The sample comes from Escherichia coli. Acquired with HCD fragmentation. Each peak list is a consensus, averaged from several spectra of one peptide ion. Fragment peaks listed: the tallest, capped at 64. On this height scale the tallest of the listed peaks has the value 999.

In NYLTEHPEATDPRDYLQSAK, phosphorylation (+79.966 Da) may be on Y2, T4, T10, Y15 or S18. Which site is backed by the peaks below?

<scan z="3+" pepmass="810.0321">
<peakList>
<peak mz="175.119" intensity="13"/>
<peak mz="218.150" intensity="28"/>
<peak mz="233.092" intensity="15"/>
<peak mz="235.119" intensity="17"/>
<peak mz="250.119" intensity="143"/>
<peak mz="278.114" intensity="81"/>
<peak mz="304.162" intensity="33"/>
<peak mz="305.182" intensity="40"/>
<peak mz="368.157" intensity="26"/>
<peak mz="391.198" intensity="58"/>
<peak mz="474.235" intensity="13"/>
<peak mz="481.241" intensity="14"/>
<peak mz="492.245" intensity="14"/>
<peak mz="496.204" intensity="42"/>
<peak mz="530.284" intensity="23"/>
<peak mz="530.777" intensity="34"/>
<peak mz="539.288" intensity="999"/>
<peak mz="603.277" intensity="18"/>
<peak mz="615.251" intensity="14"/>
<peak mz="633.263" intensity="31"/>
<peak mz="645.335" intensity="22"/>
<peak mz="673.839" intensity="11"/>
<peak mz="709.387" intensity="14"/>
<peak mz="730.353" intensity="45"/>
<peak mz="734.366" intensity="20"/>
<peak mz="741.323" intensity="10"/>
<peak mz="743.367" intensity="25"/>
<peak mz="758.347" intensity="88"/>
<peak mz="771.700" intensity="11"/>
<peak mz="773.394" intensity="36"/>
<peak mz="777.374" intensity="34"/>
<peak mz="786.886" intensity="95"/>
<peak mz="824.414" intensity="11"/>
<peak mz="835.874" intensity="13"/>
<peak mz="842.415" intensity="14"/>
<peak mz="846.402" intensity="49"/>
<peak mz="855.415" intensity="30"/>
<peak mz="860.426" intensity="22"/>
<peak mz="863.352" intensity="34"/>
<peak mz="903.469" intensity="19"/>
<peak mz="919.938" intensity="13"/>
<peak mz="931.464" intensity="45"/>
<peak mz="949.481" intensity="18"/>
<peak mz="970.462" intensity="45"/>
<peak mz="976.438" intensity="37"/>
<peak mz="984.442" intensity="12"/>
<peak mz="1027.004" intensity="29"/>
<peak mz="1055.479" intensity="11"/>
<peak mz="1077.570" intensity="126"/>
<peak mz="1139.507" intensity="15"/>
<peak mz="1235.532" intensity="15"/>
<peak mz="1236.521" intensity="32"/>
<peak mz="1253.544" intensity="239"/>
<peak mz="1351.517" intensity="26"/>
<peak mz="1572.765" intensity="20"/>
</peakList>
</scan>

Modification site T10, peptide NYLTEHPEAT[Phospho]DPRDYLQSAK. Ion(s) y9^2 at 539.288, y9 at 1077.570 and b11 at 1351.517: match for T10, no match for Y15. Agreement with b4 at 492.245, b6 at 758.347 and y14^2 at 835.874 is found for T10 but not for T4. Fits T10, not Y2: b2 at 278.114, b3 at 391.198 and b6 at 758.347.

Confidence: very high, 99%
Peaks accounted for: 218.150 (y2) | 235.119 (HP internal) | 250.119 (a2) | 278.114 (b2) | 305.182 (y3) | 368.157 (TEH internal) | 391.198 (b3) | 474.235 (b4-H2O) | 481.241 (LTEH internal) | 492.245 (b4) | 530.284 (y9-H2O^2) | 530.777 (y9-NH3^2) | 539.288 (y9^2) | 603.277 (b5-H2O) | 645.335 (PRDYL internal) | 673.839 (y12-H3PO4^2) | 709.387 (y6) | 730.353 (a6) | 741.323 (b6-NH3) | 758.347 (b6) | 773.394 (PRDYLQ internal) | 777.374 (precursor-H3PO4^3) | 786.886 (y14-H3PO4^2) | 824.414 (y7) | 835.874 (y14^2) | 919.938 (y16-H3PO4^2) | 970.462 (y17-H3PO4^2) | 984.442 (b8) | 1027.004 (y18-H3PO4^2) | 1055.479 (b9) | 1077.570 (y9) | 1253.544 (b11-H3PO4) | 1351.517 (b11) | 1572.765 (y14-H3PO4)